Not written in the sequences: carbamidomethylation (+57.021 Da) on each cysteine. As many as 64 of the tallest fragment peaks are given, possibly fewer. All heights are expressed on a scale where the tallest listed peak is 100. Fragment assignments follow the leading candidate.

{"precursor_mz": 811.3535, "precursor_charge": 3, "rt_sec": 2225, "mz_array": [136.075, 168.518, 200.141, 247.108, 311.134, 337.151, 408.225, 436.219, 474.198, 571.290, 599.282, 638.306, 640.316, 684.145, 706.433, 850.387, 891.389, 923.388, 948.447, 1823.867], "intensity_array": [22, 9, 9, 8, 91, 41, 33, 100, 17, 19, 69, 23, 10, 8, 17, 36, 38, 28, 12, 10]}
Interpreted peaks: 638.306 y(4), 850.387 y(6) +PD, 640.316 y(10)^2, 923.388 y(15)^2, 311.134 b(3) +[-17.0265]-QAQ, 474.198 b(4) +Y, 891.389 y(15)-CH4SO^2, 136.075 imm. Y
Assignment: [-17.0265]-QAQYLGM[+15.9949]SCDGPFKPDHYRY
Assignment confidence: 90%
Competing matches: none found
Modifications: cyclisation to pyroglutamate on the N-terminus and oxidation on M7; Molecular formula: C108H150N28O33S2; Monoisotopic mass: 2431.0362 Da; Share of listed intensity explained: 44%; Backbone bonds with an ion: 6 of 19; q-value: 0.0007; From protein: Adenosylhomocysteinase (AHCY, P23526); Organism: Homo sapiens

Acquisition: The origin of the sample is Homo sapiens. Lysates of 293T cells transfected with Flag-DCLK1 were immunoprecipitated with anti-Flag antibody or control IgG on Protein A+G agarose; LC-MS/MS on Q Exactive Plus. Digestion was done with trypsin. The mass spectrometer used was Q Exactive Plus, with HCD as the fragmentation method.